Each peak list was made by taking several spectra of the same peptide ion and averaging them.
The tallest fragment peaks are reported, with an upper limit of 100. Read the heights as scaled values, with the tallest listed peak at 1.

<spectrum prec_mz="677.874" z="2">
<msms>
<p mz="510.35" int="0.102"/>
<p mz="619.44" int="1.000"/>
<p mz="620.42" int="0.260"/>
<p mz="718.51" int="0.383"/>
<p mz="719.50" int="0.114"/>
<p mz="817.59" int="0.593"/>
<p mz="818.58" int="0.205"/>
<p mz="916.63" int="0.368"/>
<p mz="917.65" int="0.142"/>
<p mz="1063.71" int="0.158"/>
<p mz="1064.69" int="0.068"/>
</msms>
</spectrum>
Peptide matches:
1. AGYFVVVPDFLK: probable, 90%
Mods: none; Theoretical neutral mass: 1353.7333 Da; Share of listed intensity explained: 100%; From protein: Endo-1,3;1,4-beta-D-glucanase (Q9ZT66); Location: 95-106; Stretches of unproven order: A1-Y3, P8-K12
Assignments: y5 (619.44), y7 (817.59), y6 (718.51), y8 (916.63), y5 M+1 (620.42), y7 M+1 (818.58), y9 (1063.71), y8 M+1 (917.65), y6 M+1 (719.50), a5 (510.35), y9 M+1 (1064.69)

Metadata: The material is from Zea mays. Spectra were acquired by HCD fragmentation. Expect fragment mass errors of up to 0.5 m/z.